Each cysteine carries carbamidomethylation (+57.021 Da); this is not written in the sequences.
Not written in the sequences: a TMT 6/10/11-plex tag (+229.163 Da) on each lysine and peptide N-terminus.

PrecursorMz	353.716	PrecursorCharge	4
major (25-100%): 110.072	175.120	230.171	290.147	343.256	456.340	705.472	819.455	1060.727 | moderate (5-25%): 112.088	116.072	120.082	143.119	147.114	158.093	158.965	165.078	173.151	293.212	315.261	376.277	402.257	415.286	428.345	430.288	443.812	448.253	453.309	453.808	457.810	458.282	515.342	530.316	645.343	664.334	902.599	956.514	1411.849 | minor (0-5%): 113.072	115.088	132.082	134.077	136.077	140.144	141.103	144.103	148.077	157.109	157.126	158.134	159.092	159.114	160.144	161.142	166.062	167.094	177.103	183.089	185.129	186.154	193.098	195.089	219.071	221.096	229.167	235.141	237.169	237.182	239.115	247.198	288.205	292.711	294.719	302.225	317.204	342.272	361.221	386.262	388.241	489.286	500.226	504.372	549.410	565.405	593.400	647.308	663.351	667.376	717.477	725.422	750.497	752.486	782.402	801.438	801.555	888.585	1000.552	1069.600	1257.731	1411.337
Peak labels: 175.120 = y1; 290.147 = y2; 819.455 = y5; 956.514 = y6; 1069.600 = y7; 343.256 = b1; 456.340 = b2; 593.400 = b3; 157.109 = y1-H2O; 158.093 = y1-NH3; 801.438 = y5-H2O; 315.261 = a1; 428.345 = a2; 565.405 = a3; 1411.849 = parent; 530.316 = internal-GKD; 645.343 = internal-GKDD; 667.376 = internal-HGKD; 110.072 = Imm-H; 112.088 = Imm-R-NH3; 230.171 = tag ion
Ranking:
  ILHGKDDR, probability 98%
Calculated mass: 1410.8349 Da
Explained intensity: 53%
Source protein: Phospho-2-dehydro-3-deoxyheptonate aldolase (aroG2, Q0K2A7)
Position in protein: 67-74
Protein's organism: Cupriavidus necator
Observed mass: 1410.835 Da
Residues the ladder does not order: G4-D6

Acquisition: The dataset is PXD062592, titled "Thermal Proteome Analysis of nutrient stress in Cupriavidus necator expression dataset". Sampled organism(s): Cupriavidus necator H16. Recorded for this sample: strain: H16; material: cells. Enzymatic digestion was performed using trypsin. Acquisition was done on Q Exactive. Multiply charged fragments may be listed at their singly charged m/z, since the data were charge-deconvoluted.